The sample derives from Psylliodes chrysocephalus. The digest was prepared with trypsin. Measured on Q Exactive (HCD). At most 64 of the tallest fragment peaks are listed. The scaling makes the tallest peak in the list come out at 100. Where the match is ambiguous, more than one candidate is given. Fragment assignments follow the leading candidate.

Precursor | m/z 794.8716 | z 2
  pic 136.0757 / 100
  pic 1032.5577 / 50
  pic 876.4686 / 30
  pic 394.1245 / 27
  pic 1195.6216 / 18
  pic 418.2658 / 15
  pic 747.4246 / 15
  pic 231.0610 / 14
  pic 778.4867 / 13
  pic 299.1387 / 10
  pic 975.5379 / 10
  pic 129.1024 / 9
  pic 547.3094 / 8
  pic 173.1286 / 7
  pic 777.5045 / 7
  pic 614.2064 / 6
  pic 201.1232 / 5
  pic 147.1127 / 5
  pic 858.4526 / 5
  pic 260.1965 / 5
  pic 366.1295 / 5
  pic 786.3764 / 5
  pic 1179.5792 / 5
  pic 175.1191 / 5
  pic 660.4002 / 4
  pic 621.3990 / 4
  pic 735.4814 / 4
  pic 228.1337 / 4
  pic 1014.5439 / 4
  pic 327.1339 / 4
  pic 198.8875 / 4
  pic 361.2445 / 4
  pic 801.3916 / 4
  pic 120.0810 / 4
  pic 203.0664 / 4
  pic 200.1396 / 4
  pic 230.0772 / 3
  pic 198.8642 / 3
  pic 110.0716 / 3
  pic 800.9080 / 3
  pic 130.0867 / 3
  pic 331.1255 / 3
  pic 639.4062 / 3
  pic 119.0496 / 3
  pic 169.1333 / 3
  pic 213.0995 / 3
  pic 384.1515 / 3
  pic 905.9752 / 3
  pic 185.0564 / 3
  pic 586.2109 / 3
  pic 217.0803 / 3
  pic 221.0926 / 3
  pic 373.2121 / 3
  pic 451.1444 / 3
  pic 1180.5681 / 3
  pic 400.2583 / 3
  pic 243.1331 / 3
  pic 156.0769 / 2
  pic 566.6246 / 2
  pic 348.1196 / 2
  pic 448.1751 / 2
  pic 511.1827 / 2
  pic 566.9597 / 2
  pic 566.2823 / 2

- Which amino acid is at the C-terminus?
  Lysine, symbol K.

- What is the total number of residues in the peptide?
  The peptide has 14 residues.

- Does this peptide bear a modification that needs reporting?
  No, there is none to report.

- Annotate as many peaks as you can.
  147.11 [y1]; 260.20 [y2]; 361.24 [y3]; 418.27 [y4]; 547.31 [y5]; 747.42 [y7]; 876.47 [y8]; 975.54 [y9]; 1032.56 [y10]; 1195.62 [y11]; 231.06 [b2]; 394.12 [b3]; 614.21 [b5]; 129.10 [y1-H2O]; 130.09 [y1-NH3]; 400.26 [y4-H2O]; 858.45 [y8-H2O]; 1014.54 [y10-H2O]; 203.07 [a2]; 366.13 [a3]; 586.21 [a5]; 173.13 [internal-SL-CO]; 201.12 [internal-SL]; 217.08 [internal-ES]; 221.09 [internal-YG]; 243.13 [internal-LE]; 299.14 [internal-YY-CO]; 327.13 [internal-YY]; 136.08 [imm(Y)]

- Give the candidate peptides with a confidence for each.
  DDYYGVESLEGTLK - confident

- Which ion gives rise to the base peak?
  Assignment for m/z 136.0757: imm(Y), i.e. the immonium ion of tyrosine.

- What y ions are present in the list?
  y1, y2, y3, y4, y5, y7, y8, y9, y10 and y11.

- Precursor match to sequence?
  Using the theoretical m/z of 794.8725, one obtains an error of -1.1 ppm.